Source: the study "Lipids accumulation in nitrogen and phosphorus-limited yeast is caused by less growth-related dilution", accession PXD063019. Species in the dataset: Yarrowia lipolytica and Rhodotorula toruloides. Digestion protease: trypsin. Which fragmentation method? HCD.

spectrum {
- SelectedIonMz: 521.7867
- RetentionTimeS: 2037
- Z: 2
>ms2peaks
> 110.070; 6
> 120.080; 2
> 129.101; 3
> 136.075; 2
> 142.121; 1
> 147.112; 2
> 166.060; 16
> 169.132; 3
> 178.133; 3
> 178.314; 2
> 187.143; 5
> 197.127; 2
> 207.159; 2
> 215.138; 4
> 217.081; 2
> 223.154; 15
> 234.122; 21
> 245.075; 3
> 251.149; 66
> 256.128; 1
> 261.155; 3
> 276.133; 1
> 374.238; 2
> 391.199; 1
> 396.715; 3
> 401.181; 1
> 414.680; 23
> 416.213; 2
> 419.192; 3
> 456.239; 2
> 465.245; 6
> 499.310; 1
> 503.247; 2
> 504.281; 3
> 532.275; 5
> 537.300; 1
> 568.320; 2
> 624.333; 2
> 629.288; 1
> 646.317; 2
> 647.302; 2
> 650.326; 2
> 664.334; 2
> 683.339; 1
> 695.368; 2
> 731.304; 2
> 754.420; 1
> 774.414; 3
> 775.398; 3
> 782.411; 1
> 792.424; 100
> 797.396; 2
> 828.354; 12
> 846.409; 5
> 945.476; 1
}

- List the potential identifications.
  LHPASYLNK [firm]

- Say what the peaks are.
  792.42 (y7) | 251.15 (b2) | 223.15 (a2) | 465.25 (y8++) | 110.07 (immonium H) | 532.28 (int PASYL) | 129.10 (y1-H2O) | 419.19 (int PASY) | 261.16 (y2) | 775.40 (y7-NH3) | 774.41 (y7-H2O) | 396.72 (y7++) | 624.33 (y5) | 695.37 (y6) | 646.32 (int PASYLN) | 147.11 (y1) | 456.24 (y8-H2O++) | 374.24 (y3) | 136.08 (immonium Y) | 537.30 (y4) | 782.41 (b7) | 256.13 (int PAS) | 754.42 (a7) | 391.20 (int YLN)